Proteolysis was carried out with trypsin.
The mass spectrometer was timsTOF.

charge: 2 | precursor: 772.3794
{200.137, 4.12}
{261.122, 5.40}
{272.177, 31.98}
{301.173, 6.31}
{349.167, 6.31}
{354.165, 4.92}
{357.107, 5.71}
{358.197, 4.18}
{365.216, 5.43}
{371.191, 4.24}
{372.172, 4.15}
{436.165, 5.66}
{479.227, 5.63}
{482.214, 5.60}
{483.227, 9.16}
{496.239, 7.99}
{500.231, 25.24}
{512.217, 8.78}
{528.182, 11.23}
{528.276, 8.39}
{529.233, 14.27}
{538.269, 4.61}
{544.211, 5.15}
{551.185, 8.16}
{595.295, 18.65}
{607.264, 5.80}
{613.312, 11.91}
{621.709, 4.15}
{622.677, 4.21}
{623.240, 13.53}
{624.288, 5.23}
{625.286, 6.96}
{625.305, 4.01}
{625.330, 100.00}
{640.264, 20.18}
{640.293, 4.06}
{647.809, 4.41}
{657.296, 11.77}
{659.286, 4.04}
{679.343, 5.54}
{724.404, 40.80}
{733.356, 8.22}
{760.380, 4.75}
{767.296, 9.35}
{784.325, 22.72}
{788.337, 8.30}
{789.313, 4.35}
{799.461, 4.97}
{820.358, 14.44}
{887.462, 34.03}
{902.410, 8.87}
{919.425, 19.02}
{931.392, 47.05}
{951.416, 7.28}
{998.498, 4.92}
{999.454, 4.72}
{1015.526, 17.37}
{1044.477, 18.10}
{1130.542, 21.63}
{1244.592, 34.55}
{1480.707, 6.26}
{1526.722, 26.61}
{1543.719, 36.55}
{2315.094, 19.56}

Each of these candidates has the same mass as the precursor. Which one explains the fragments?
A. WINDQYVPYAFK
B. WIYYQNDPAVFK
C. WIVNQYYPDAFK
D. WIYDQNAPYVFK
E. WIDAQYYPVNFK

A, WINDQYVPYAFK. Tally of matched b and y ions: 13 for A, 2 for B, 3 for C, 4 for D and 2 for E.

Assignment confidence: 99%
Annotation:
- 625.330: y5
- 724.404: y6
- 1244.592: y10
- 887.462: y7
- 272.177: a2
- 1130.542: y9
- 640.264: b5-NH3
- 919.425: b7
- 1015.526: y8
- 820.358: b6
- 529.233: b4
- 657.296: b5
- 902.410: b7-NH3
- 512.217: b4-NH3
- 528.276: y4
- 479.227: int PYAF
- 679.343: y11++
- 365.216: y3
- 261.122: int PY
- 998.498: y8-NH3
- 999.454: b8-NH3